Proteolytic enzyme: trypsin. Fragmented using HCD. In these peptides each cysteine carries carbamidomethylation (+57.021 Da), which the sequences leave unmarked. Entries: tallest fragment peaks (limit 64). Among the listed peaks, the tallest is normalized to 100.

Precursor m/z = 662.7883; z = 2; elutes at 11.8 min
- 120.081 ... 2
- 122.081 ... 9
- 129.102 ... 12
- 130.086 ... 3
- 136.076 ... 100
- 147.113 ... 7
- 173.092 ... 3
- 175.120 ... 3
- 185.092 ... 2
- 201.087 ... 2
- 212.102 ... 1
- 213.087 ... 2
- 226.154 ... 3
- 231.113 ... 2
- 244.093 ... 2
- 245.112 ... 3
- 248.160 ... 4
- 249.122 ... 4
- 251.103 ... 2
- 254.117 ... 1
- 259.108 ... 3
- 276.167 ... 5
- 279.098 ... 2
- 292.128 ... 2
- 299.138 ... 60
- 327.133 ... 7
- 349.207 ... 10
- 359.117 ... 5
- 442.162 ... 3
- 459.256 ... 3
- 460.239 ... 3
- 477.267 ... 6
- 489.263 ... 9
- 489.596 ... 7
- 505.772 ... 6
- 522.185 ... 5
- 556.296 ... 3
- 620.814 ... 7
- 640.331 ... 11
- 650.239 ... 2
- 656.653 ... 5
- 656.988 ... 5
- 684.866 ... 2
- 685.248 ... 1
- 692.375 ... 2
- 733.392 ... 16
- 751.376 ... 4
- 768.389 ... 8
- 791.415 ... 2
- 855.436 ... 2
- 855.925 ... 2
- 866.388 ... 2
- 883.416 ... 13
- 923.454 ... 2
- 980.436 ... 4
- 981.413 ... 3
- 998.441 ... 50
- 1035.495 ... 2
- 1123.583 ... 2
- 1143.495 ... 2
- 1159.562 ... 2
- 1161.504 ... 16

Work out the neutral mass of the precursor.
1323.562 Da, the result of (m/z minus 1.00728) times 2.

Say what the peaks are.
147.11 is y_1 +K, 248.16 is y_2 +T, 349.21 is y_3 +T, 477.27 is y_4 +Q, 640.33 is y_5 +Y, 768.39 is y_6 +Q, 883.42 is y_7 +D, 998.44 is y_8 +D, 1161.50 is y_9 +Y, 327.13 is b_2 +YY, 442.16 is b_3 +D, 685.25 is b_5 +DQ, 129.10 is y_1-18, 130.09 is y_1-17, 459.26 is y_4-18, 460.24 is y_4-17, 866.39 is y_7-17, 980.44 is y_8-18, 981.41 is y_8-17, 1143.50 is y_9-18, 299.14 is a_2, 244.09 is int. DQ, 251.10 is int. YD-28, 279.10 is int. YD, 292.13 is int. QY, 359.12 is int. DDQ, 522.19 is int. YDDQ, 136.08 is Y immonium

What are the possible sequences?
YYDDQYQTTK
P(correct): 99%

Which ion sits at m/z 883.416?
Identity of m/z 883.416: y_7 - the last 7 residues (DQYQTTK), charge 1+.

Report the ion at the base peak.
The annotation at m/z 136.076 is Y immonium, which stands for the immonium ion of tyrosine.

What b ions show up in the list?
b2, b3 and b5.

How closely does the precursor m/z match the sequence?
Computed m/z 662.7882, giving +0.1 ppm error.